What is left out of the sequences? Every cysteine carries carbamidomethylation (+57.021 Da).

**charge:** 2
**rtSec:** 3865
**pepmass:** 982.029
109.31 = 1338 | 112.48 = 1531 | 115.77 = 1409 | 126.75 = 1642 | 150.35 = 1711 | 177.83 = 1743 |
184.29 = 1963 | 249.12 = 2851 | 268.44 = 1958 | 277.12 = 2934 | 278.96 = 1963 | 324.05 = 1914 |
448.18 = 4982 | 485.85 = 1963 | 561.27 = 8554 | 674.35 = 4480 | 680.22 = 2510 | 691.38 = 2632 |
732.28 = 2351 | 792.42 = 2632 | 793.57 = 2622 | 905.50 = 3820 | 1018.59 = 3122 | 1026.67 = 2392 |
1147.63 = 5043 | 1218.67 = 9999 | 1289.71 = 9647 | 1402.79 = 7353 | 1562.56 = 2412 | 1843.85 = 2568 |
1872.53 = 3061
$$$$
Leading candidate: [+26.0157]-SYGNLLAAELLTSSLQTR
Chance of being right: 85%
Not ruled out: nothing close
Theoretical neutral mass: 1962.0422 Da
Matched intensity: 65%
Bond coverage: 10 of 17
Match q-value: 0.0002
Precursor neutral mass: 1962.043 Da
Interpreted peaks:
m/z 249.12: a2
m/z 277.12: b2
m/z 448.18: b4
m/z 561.27: b5
m/z 674.35: b6
m/z 691.38: y6
m/z 792.42: y7
m/z 905.50: y8
m/z 1018.59: y9
m/z 1147.63: y10
m/z 1218.67: y11
m/z 1289.71: y12
m/z 1402.79: y13

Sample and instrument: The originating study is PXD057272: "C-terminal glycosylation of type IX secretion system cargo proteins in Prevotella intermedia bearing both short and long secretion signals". Origin (species): Prevotella intermedia ATCC 25611 = DSM 20706. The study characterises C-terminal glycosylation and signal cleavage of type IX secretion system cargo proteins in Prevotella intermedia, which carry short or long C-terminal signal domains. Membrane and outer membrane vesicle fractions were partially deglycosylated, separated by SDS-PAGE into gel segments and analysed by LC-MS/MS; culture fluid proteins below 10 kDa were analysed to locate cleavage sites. Sample details: strain: ATCC 25611; medium: brain-heart infusion and tryptic soy broth with hemin, vitamin K and cysteine; time: 24 h growth. The peptides come from proteins digested with trypsin. Acquired on Orbitrap Fusion Lumos.